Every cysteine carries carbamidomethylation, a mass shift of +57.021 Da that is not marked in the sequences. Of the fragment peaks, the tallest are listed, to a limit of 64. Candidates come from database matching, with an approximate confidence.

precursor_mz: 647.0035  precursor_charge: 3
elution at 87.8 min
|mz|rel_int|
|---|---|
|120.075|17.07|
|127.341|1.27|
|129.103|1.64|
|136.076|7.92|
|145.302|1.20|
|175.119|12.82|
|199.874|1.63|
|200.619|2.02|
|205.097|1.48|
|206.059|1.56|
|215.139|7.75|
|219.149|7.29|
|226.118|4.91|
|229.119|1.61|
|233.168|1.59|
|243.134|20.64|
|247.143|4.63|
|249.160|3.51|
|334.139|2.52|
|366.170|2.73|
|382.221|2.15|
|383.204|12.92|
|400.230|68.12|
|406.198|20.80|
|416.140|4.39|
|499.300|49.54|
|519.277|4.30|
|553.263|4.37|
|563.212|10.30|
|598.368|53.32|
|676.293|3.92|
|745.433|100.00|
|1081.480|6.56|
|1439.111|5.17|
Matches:
1. IEYLFGENDIFVVPQR: almost certain
Formula: C91H135N21O26
Calculated mass: 1937.9887 Da
Error: -0.0 ppm
Intensity explained: 89%
Bonds covered: 9 of 15
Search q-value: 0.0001
Protein match: Merozoite surface protein P92 (PF92, Q8ID66)
Annotation: 175.119: y1 | 400.230: y3 | 200.619: y3++ | 499.300: y4 | 598.368: y5 | 745.433: y6 | 243.134: b2 | 406.198: b3 | 519.277: b4 | 1081.480: b9 | 382.221: y3-H2O | 383.204: y3-NH3 | 215.139: a2 | 205.097: internal FG | 219.149: internal FV-CO | 226.118: internal PQ | 229.119: internal DI | 247.143: internal FV | 334.139: internal FGE | 416.140: internal GEND | 553.263: internal EYLF | 136.076: immonium Y

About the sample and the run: The sample originates from Plasmodium falciparum 3D7. Digestion protease: trypsin. Acquired on Q Exactive.